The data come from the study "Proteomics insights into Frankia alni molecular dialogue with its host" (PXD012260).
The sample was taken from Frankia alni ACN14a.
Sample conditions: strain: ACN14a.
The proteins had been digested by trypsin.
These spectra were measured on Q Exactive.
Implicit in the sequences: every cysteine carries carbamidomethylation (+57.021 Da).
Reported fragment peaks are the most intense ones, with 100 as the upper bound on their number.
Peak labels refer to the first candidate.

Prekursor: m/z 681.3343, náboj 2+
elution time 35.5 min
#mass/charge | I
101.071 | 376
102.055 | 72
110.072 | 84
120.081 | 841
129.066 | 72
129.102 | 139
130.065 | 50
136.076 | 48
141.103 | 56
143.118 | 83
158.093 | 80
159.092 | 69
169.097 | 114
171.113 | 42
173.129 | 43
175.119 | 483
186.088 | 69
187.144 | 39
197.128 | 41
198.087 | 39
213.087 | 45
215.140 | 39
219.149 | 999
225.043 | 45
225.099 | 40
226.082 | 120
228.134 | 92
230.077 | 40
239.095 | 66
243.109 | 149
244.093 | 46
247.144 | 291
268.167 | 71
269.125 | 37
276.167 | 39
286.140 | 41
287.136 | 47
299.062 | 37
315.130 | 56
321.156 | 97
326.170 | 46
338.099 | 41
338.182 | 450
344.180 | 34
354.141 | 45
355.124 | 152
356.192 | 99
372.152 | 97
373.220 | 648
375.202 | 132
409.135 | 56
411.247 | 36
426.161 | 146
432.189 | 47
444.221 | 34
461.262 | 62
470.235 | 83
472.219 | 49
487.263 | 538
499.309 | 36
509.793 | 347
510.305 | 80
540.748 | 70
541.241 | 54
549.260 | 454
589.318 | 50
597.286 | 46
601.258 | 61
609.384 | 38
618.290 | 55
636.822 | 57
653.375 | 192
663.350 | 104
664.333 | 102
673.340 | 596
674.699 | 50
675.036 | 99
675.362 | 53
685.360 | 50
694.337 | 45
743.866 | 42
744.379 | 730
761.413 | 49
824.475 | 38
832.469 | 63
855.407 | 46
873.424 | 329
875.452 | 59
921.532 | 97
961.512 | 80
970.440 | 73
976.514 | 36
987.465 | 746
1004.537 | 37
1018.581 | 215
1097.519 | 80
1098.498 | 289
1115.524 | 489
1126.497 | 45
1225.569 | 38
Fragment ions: [(175.12, "y1 +R"), (276.17, "y2 +T"), (373.22, "y3 +P"), (487.26, "y4 +N"), (673.34, "y5 +W"), (744.38, "y6 +A"), (873.42, "y7 +E"), (987.47, "y8 +N"), (1115.52, "y9 +Q"), (247.14, "b2 +FV"), (375.20, "b3 +Q"), (618.29, "b5 +NE"), (158.09, "y1-NH3"), (356.19, "y3-NH3"), (470.24, "y4-NH3"), (855.41, "y7-H2O"), (970.44, "y8-NH3"), (1097.52, "y9-H2O"), (1098.50, "y9-NH3"), (549.26, "y9-H2O^2+"), (472.22, "b4-NH3"), (601.26, "b5-NH3"), (219.15, "a2"), (226.08, "int(NE-H2O)"), (228.13, "int(VQ)"), (243.11, "int(QN)"), (244.09, "int(NE)"), (315.13, "int(NEA)"), (354.14, "int(QNE-H2O)"), (372.15, "int(QNE)"), (101.07, "immonium Q"), (102.06, "immonium E"), (120.08, "immonium F"), (159.09, "immonium W")]
Proposed peptide: FVQNEAWNPTR
Probability correct: 99%
Modified residues: none; Chemical formula: C61H88N18O18; Matched intensity: 66%; Bonds covered: 9 of 10; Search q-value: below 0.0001; Protein match: O-Glycosyl hydrolases (FRAAL6295, Q0RCA9); Organism: Frankia alni; Measured neutral mass: 1360.654 Da
Likely co-fragmented peptide: AGGDEPAVVDDPPNTVVHVR (3+), giving b2 129.07, b3 186.09, y3 411.25, y5 609.38, y7 824.48, y8 921.53, y9 1018.58